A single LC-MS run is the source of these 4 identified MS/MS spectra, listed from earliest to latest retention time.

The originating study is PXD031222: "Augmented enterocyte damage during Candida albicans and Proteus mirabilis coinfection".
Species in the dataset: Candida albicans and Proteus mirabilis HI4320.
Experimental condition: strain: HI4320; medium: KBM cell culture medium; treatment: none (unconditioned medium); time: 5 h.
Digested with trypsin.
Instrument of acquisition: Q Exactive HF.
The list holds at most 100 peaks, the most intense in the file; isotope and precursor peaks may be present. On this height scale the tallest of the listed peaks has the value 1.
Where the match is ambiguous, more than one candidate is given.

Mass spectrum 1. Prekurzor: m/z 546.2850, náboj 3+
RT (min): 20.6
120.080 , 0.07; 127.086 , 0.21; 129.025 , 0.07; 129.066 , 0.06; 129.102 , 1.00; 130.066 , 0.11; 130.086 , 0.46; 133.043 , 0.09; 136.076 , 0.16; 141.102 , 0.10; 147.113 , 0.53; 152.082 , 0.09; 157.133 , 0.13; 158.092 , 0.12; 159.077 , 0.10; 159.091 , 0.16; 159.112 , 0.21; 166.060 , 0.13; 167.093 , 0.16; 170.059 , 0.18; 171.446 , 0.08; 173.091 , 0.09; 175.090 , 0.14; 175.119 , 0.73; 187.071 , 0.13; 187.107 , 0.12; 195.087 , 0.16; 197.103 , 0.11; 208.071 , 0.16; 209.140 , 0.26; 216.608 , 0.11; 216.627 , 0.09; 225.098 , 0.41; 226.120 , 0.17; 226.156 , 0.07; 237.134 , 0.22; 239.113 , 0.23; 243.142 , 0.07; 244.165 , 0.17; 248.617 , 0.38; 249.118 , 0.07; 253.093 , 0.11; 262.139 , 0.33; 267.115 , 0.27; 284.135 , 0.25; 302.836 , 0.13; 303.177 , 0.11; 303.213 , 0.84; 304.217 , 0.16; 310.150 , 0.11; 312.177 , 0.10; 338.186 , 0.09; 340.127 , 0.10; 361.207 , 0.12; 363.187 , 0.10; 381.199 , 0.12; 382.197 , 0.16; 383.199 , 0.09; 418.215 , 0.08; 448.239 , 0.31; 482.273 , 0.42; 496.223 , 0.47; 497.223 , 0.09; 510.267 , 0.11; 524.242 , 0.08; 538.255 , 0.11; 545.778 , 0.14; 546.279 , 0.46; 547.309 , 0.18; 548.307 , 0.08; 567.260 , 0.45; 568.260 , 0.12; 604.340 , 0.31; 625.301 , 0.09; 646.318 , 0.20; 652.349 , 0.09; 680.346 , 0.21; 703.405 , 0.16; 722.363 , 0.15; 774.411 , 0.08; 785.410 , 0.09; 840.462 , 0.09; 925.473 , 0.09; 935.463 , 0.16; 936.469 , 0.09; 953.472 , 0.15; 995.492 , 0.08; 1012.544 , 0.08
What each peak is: 129.10 (y1-H2O); 130.09 (y1-NH3); 147.11 (y1); 248.62 (b4++); 249.12 (b4++ iso1); 262.14 (y2); 284.14 (b5++); 310.15 (int ATH); 340.13 (int SHD); 361.21 (y3); 363.19 (b3-H2O); 381.20 (b3); 382.20 (b7-H2O++); 448.24 (y4); 496.22 (b4); 497.22 (b4 iso1); 567.26 (b5); 568.26 (b5 iso1); 652.35 (a6); 680.35 (b6); 785.41 (y7); 935.46 (b9-H2O); 936.47 (b9-H2O iso1); 953.47 (b9)
Peptide matches: {"RSHDALTATHVSVDK": "99%"}

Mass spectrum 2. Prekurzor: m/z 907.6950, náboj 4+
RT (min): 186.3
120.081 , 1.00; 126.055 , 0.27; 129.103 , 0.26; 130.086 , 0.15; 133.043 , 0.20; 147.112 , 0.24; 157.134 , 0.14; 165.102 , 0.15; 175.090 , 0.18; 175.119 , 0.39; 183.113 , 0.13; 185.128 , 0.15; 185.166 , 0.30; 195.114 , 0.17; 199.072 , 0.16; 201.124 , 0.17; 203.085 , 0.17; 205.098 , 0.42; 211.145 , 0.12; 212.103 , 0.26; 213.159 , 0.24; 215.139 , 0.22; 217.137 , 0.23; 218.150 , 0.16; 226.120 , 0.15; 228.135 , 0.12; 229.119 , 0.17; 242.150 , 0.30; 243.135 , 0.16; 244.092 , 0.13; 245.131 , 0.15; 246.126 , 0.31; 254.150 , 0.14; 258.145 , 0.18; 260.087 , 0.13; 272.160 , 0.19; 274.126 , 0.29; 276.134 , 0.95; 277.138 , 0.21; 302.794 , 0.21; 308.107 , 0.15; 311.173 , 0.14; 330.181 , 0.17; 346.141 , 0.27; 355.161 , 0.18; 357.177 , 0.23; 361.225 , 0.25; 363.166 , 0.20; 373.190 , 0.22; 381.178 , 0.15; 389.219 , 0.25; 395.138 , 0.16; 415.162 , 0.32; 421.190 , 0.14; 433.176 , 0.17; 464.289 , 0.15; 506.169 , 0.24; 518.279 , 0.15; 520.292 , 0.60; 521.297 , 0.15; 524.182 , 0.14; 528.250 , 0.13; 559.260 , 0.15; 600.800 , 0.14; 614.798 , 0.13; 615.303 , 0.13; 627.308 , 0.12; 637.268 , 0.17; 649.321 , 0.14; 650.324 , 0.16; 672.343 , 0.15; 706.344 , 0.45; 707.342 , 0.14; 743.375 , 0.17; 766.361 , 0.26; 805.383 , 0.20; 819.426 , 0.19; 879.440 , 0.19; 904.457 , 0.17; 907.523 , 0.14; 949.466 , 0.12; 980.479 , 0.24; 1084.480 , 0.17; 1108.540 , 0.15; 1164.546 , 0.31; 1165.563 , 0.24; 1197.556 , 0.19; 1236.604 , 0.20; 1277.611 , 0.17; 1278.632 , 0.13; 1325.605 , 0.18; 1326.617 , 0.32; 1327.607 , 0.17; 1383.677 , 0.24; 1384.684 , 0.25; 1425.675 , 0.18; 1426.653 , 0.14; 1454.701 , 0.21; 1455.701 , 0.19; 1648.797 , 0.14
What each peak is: 120.08 (imm. F); 133.04 (imm. C(cam)); 175.12 (y1); 199.07 (b2-H2O); 258.15 (int VTG); 311.17 (int PNV); 346.14 (b3-H2O); 373.19 (int C(cam)IV); 395.14 (int SFC(cam)); 421.19 (int FC(cam)I); 506.17 (b4-H2O); 520.29 (y4); 521.30 (y4 iso1); 524.18 (b4); 637.27 (b5); 706.34 (y18+++); 766.36 (y6); 879.44 (y7); 980.48 (y8); 1108.54 (y9); 1236.60 (y10); 1383.68 (y11); 1384.68 (y11 iso1); 1454.70 (y12); 1455.70 (y12 iso1); 1648.80 (y14)
Peptide matches: {"ESFC(cam)IVIPPPNVTGSLHMGHAFQQTIMDTMIR": "90%"}
Probably co-isolated: FGALVELNC(cam)ETDFVAK, 2+, precursor 906.94. Ions: 147.11 (y1); 205.10 (b2); 218.15 (y2); 276.13 (b3); 389.22 (b4); 464.29 (y4); 1325.61 (y11)

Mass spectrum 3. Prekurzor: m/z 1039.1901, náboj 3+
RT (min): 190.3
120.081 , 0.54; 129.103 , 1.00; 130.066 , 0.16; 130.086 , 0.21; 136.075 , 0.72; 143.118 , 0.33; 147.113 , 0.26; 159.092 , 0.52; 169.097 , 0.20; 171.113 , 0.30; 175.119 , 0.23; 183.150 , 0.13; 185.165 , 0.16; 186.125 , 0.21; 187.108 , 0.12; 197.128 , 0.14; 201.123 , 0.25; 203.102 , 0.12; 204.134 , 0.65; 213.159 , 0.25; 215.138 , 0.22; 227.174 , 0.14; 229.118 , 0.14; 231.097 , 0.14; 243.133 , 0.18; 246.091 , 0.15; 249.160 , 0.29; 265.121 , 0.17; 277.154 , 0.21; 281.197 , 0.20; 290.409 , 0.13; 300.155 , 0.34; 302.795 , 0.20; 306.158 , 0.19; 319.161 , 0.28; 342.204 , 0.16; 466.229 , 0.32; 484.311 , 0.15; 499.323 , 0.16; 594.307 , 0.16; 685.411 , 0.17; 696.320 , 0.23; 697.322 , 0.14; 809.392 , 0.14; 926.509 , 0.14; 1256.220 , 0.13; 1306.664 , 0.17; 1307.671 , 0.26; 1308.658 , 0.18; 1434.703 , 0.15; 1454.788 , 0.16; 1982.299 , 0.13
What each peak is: 120.08 (imm. F); 129.10 (y1-H2O); 130.09 (y1-NH3); 136.08 (imm. Y); 147.11 (y1); 159.09 (imm. W); 169.10 (b2-NH3); 186.13 (b2); 187.11 (y2-NH3); 204.13 (y2); 281.20 (b3-H2O); 300.16 (int GIE); 319.16 (y3); 342.20 (int IEV); 466.23 (y4); 696.32 (y6); 697.32 (y6 iso1)
Peptide matches: {"KGIEVLLLSDRIDEWMMNYLTEFDGK": "90%"}

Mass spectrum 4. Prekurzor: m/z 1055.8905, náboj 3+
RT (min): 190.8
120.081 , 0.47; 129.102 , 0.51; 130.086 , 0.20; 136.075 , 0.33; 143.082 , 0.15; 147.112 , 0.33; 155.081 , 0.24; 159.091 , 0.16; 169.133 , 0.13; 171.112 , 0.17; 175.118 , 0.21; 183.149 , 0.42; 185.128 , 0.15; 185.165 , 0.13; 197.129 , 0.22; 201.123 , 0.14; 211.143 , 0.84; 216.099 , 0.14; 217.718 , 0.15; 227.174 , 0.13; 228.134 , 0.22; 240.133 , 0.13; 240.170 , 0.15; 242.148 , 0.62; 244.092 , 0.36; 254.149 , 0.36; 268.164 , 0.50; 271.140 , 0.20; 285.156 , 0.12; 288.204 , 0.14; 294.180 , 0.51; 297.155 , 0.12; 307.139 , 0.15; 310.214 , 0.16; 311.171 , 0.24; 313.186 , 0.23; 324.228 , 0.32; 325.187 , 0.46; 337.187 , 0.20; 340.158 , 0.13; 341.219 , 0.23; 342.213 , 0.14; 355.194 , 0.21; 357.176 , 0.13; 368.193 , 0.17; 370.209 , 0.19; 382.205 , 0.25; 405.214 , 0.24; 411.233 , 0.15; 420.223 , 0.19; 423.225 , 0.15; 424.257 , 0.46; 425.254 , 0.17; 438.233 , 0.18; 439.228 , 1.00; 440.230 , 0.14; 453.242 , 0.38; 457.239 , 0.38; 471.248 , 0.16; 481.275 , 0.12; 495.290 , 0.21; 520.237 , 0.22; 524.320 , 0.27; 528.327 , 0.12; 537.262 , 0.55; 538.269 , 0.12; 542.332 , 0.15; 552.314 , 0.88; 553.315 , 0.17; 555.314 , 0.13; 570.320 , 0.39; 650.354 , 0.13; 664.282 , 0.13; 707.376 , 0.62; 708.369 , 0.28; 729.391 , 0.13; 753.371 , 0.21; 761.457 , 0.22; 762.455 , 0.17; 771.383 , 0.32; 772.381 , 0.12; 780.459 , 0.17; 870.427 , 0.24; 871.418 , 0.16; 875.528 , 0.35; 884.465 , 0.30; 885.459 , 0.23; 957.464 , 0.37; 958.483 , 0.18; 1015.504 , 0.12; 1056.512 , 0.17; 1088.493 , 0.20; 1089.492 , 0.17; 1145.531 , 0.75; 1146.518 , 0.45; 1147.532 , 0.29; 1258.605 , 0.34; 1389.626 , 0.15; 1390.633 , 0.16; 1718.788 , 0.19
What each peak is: 120.08 (imm. F); 129.10 (y1-H2O); 130.09 (y1-NH3); 136.08 (imm. Y); 143.08 (b2); 147.11 (y1); 155.08 (int PG); 171.11 (int AV); 183.15 (int IP-CO); 201.12 (int SI); 211.14 (int IP); 216.10 (int AGS); 227.17 (int LI); 228.13 (int LN); 242.15 (b3); 244.09 (int NE); 268.16 (int IPG); 285.16 (int GLN); 294.18 (y2); 313.19 (b4); 324.23 (int IPL); 342.21 (a5); 355.19 (int GSIP); 357.18 (int LNE); 370.21 (b5); 405.21 (y3-H2O); 423.23 (y3); 439.23 (b6-H2O); 440.23 (b6-H2O iso1); 457.24 (b6); 520.24 (y4-NH3); 537.26 (y4); 538.27 (y4 iso1); 552.31 (b7-H2O); 553.32 (b7-H2O iso1); 555.31 (int PGISTV); 570.32 (b7); 650.35 (y5); 707.38 (y6); 780.46 (b9); 870.43 (y7); 875.53 (b10-H2O); 957.46 (y8); 1088.49 (y9); 1089.49 (y9 iso1); 1145.53 (y10); 1258.61 (y11); 1389.63 (y12); 1390.63 (y12 iso1); 1718.79 (y15)
Peptide matches: {"AAVAGSIPLIPGISTVSELMLGMSYGLNEFK": "99%"}